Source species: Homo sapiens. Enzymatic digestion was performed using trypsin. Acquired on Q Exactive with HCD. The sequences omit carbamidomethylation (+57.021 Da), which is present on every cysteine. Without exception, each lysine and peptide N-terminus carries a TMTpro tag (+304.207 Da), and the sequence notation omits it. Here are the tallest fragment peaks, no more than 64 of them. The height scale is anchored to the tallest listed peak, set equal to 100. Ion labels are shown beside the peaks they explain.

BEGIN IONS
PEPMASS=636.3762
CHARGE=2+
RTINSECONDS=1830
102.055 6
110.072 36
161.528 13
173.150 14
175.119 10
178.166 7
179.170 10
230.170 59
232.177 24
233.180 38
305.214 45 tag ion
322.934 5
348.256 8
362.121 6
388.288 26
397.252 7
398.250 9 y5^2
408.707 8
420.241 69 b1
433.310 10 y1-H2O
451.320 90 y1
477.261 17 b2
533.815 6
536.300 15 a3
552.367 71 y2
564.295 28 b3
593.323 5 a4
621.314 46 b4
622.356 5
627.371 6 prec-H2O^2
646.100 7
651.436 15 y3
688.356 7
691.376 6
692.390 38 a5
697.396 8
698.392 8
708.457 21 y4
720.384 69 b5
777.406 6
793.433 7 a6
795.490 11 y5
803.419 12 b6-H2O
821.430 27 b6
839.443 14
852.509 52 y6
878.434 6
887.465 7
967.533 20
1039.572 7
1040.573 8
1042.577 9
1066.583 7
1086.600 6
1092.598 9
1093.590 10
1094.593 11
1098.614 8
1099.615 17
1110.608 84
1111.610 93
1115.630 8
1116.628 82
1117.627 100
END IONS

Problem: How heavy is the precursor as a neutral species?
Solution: Taking the proton mass 1.00728 off the m/z and then multiplying by 2 gives 1270.738 Da.

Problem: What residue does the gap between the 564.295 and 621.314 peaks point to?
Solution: The residue matching the gap of 57.019 is glycine (G), residue mass 57.021.

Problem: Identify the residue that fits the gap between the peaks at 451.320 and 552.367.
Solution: Taking the difference yields 101.047, in agreement with threonine (T), residue mass 101.048.

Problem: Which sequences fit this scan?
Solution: {"DGSGVTK": "99%"}

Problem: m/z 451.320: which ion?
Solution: The peak at m/z 451.320 is the ion y1, which here means the last residue (K), charge 1+.